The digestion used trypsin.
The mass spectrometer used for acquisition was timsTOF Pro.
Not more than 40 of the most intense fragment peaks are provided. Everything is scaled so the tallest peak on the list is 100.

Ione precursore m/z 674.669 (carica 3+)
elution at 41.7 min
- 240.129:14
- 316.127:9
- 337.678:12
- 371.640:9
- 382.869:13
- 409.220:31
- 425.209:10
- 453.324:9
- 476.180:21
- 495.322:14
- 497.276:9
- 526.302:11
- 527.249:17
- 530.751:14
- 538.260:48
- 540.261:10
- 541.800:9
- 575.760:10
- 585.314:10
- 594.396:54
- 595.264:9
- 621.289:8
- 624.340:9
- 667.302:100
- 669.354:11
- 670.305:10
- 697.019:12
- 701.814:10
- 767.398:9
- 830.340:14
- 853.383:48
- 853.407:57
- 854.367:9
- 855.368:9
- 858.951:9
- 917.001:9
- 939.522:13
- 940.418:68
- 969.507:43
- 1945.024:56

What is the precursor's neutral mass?
2020.985 Da, where the mass equals 3 times (m/z − 1.00728).

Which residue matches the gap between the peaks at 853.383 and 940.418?
The gap equals 87.035 and corresponds to serine (S), which has a residue mass of 87.032.

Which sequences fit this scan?
KAPVVVMEDLSWEEFSR
Est. probability: 99%

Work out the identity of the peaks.
316.13 is int. WE; 409.22 is y3; 495.32 is b5; 526.30 is int. PVVVM; 527.25 is y8^2; 538.26 is y4; 541.80 is b10^2; 575.76 is y9-H2O^2; 585.31 is b11^2; 594.40 is b6; 667.30 is y5; 669.35 is b12-H2O^2; 853.38 is y6; 940.42 is y7; 969.51 is b9